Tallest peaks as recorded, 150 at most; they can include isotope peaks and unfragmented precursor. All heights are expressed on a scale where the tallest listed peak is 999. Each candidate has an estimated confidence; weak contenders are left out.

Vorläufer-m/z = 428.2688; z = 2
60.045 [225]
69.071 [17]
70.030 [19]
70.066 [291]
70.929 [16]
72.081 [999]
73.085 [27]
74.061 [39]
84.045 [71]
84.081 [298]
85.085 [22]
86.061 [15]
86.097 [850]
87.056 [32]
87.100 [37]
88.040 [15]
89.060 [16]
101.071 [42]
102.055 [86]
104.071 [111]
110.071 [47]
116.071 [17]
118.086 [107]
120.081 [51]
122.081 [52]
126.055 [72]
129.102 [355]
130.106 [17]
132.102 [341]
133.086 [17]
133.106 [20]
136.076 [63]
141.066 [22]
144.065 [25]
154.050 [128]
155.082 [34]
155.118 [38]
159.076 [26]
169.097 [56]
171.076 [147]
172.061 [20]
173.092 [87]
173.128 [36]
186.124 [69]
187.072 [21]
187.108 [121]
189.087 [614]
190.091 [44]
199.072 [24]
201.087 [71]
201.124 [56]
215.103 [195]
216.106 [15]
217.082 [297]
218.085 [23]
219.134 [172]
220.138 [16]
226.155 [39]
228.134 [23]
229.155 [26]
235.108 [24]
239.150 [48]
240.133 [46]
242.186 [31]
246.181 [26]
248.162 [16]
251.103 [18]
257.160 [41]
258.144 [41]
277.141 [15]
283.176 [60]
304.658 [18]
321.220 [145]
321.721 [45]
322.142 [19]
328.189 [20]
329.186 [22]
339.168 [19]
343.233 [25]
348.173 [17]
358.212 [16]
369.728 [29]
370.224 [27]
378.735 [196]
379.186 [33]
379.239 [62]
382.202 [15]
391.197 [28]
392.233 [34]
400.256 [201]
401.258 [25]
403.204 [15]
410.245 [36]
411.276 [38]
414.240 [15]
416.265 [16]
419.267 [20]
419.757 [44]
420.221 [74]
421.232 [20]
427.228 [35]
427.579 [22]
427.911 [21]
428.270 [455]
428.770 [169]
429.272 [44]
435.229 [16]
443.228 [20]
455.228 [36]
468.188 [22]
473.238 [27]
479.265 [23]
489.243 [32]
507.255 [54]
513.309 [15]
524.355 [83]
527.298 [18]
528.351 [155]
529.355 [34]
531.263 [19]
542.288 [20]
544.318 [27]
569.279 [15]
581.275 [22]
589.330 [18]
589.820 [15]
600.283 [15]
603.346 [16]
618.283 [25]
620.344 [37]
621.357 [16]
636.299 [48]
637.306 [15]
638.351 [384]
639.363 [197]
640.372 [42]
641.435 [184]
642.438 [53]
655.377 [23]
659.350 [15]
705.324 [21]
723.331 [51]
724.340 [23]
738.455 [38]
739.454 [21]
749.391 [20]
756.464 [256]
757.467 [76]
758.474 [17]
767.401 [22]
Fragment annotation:
y1	118.086
y2	246.181
y3	343.233
y4	400.256
y5	528.351
y6	641.435
y6^2+	321.220
y7	756.464
y7^2+	378.735
b2	215.103
b3	328.189
b5	513.309
b7	738.455
b7^2+	369.728
y2-NH3	229.155
y7-NH3^2+	370.224
a2	187.108
precursor-H2O^2+	419.267
precursor-NH3^2+	419.757
precursor^2+	428.270
int(GP)	155.082
int(KG)	186.124
int(PK)	226.155
int(IK)	242.186
int(KGP)	283.176
immonium P	70.066
immonium V	72.081
immonium K-NH3	84.081
immonium L/I	86.097
immonium D	88.040
immonium V iso1	73.085
immonium K-NH3 iso1	85.085
immonium L/I iso1	87.100
b2 iso1	216.106
y6^2+ iso1	321.721
y7^2+ iso1	379.239
y4 iso1	401.258
precursor^2+ iso1	428.770
precursor^2+ iso2	429.272
y5 iso1	529.355
y6 iso1	642.438
b7 iso1	739.454
y7 iso1	757.467
y7 iso2	758.474
Putative peptide: VDIKGPKV [50%]; VDLKGPKV [50%]
I/L variants: identical fragment masses.
Neutral mass: 854.523 Da
Likely interfering peptide: SEGKAYSL, 2+, precursor 427.72. Ions: y1 132.102, b2 217.082, y2 219.134, b5 473.238, b6 636.299, y6 638.351, b7 723.331

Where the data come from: This sample is of Homo sapiens origin. Experimental condition: strain: HMy2.C1R transfected with HLA-B*40:02; material: B lymphoblastoid cells; extract: HLA class I-bound peptides (W6/32 immunoaffinity, acid elution). The samples were not digested with a protease. Instrument: Q Exactive, HCD.